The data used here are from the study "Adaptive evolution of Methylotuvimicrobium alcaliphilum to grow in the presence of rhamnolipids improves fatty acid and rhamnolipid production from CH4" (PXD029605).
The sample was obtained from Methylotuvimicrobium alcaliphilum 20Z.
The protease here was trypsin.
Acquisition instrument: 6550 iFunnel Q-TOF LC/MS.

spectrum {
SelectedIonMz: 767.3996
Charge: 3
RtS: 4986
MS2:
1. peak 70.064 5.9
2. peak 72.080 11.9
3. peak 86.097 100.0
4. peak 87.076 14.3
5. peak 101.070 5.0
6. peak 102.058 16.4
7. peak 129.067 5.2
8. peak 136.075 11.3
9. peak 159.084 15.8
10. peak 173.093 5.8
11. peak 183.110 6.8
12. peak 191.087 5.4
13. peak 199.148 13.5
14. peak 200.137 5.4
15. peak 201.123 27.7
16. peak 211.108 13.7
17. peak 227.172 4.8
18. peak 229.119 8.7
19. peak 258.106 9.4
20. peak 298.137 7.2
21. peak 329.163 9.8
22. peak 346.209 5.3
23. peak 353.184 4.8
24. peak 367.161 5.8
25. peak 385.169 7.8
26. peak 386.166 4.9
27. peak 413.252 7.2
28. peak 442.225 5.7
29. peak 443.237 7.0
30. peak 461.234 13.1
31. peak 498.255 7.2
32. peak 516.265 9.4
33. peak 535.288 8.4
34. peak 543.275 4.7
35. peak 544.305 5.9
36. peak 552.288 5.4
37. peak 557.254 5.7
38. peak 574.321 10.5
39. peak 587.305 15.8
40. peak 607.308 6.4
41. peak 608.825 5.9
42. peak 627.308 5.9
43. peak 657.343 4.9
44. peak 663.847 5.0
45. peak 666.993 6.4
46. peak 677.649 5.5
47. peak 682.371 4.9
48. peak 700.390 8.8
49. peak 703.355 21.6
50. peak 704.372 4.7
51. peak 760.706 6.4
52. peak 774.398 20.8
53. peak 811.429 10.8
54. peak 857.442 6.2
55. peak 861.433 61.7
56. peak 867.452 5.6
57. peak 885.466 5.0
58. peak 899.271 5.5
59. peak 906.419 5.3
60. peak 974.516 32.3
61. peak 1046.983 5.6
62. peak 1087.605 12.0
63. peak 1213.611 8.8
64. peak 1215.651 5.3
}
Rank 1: EVSSLALNAAEQILSAEIDQAK
Certainty: 0.99
Monoisotopic mass: 2299.1907 Da | Error: -6.0 ppm | Share of listed intensity explained: 65% | Cleavages seen: 14 of 21 | Source protein: ATP synthase subunit b (atpF, G4SWW5) | Residues: 123-144 | Residues the ladder does not order: E1-V2, S3-L5, N8-A9, A10-E11, Q20-K22
Fragment assignments: 346.209 [y_3], 461.234 [y_4], 574.321 [y_5], 703.355 [y_6], 774.398 [y_7], 861.433 [y_8], 974.516 [y_9], 1087.605 [y_10], 544.305 [y_10(2+)], 1215.651 [y_11], 857.442 [y_16(2+)], 229.119 [b_2], 516.265 [b_5], 587.305 [b_6], 700.390 [b_7], 885.466 [b_9], 1213.611 [b_12], 663.847 [y_12-18(2+)], 211.108 [b_2-18], 298.137 [b_3-18], 385.169 [b_4-18], 498.255 [b_5-18], 682.371 [b_7-18], 867.452 [b_9-18], 201.123 [a_2], 258.106 [internal-EQ], 386.166 [internal-NAAE], 72.080 [imm. V], 86.097 [imm. L/I], 101.070 [imm. Q]